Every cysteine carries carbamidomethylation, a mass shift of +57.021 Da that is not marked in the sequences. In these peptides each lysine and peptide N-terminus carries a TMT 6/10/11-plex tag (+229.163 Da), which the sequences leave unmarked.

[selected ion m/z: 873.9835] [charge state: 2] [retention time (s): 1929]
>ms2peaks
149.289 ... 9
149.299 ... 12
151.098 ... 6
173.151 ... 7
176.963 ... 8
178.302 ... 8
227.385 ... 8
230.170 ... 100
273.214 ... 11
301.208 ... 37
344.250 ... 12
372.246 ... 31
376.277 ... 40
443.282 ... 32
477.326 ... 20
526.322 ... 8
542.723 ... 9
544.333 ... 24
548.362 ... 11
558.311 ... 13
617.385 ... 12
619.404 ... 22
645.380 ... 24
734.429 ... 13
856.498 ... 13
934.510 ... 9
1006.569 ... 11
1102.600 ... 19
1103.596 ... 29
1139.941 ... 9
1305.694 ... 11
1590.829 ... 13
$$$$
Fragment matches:
376.277 y1
477.326 y2
548.362 y3
619.404 y4
734.429 y5
934.510 y7
1102.600 y9
301.208 b1
372.246 b2
443.282 b3
544.333 b4
645.380 b5
526.322 b4-18
273.214 a1
344.250 a2
617.385 a5
230.170 whole tag
Proposed sequence: AAATTPAAEDAATK (prob. 99%)
Modified residues: only the fixed ones
Molecular formula: C69[13C]8H129N17[15N]2O26
Calculated mass: 1745.9565 Da
Bond coverage: 11 of 13
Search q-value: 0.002
Species: Mus musculus
Neutral mass: 1745.952 Da
Peptide ends: one end was not made by the enzyme
Stretches of unproven order: P6-A7, A8-E9

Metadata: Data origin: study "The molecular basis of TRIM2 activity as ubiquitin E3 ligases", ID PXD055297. Species in the dataset: Homo sapiens and Mus musculus. The peptides come from proteins digested with trypsin. Method used for fragmentation: HCD.